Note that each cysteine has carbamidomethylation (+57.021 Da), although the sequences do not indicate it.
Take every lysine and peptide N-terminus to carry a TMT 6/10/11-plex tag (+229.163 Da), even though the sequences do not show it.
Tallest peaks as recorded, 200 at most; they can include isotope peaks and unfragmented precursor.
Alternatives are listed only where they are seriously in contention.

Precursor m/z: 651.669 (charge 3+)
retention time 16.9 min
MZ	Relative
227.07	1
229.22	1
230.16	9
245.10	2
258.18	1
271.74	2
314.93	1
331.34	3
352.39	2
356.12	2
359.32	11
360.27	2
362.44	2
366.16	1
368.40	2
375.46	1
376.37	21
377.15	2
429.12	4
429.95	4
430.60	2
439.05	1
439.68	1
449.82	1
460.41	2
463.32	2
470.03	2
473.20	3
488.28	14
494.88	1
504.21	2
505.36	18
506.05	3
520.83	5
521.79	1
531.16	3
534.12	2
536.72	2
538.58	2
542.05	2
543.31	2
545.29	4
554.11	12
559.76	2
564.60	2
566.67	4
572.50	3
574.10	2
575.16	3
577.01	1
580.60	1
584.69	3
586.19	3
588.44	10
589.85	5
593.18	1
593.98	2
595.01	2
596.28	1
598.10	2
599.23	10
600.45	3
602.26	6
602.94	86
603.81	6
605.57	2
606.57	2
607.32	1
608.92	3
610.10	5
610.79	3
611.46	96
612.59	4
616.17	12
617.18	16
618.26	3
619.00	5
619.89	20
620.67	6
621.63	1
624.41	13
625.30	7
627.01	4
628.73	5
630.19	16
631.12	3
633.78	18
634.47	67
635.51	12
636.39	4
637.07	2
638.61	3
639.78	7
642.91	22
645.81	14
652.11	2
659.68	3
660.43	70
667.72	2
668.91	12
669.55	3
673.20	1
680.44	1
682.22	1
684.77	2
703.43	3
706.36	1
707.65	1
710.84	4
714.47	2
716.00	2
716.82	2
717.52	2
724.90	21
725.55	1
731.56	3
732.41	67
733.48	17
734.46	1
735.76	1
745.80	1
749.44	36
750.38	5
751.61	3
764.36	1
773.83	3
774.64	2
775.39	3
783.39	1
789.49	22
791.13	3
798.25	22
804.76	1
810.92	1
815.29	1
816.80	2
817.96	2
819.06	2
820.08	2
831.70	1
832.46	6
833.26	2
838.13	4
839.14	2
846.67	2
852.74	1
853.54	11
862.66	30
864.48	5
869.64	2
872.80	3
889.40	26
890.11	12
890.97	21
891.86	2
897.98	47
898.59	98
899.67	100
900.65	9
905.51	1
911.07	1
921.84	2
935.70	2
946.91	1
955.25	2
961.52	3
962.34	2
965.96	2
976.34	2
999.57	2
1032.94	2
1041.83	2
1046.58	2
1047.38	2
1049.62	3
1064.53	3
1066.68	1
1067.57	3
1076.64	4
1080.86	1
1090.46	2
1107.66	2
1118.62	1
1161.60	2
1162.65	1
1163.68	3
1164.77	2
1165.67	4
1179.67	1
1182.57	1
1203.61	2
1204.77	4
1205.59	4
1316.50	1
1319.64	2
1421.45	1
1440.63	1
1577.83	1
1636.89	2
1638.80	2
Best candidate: EEEDKDDEEK (99%)
PTMs: only the fixed ones
Chemical formula: C73[13C]12H136N15[15N]3O33
Monoisotopic mass: 1951.9831 Da
Share of listed intensity explained: 40%
What each peak is:
* 376.37 = y1 +K
* 505.36 = y2 +E
* 634.47 = y3 +E
* 749.44 = y4 +D
* 864.48 = y5 +D
* 611.46 = y6 2+ +K
* 668.91 = y7 2+ +D
* 798.25 = y9 2+ +EE
* 488.28 = b2 +EE
* 732.41 = b4 +ED
* 545.29 = b5 2+ +K
* 602.94 = b6 2+ +D
* 660.43 = b7 2+ +D
* 789.49 = b9 2+ +EE
* 599.23 = b3-H2O
* 331.34 = a1
* 359.32 = b1 or y1-NH3
* 645.81 = precursor-H2O 3+
* 635.51 = y3 isotope
* 750.38 = y4 isotope

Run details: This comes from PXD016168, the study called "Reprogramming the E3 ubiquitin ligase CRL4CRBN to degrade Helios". Sample from Homo sapiens. Sample details: run type: fraction series; strain: Jurkat; material: cells; health: T-cell acute lymphoblastic leukemia cell line; time: 4 hours; tmt channels: vehicle (DMSO) x3, ALV1 1 µM, ALV2 1 µM; fraction: 20. The proteins underwent trypsin digestion. Mass spectrometer: Orbitrap Fusion Lumos. Fragmentation method: CID. The fragment scans are low resolution (about ±0.5 m/z).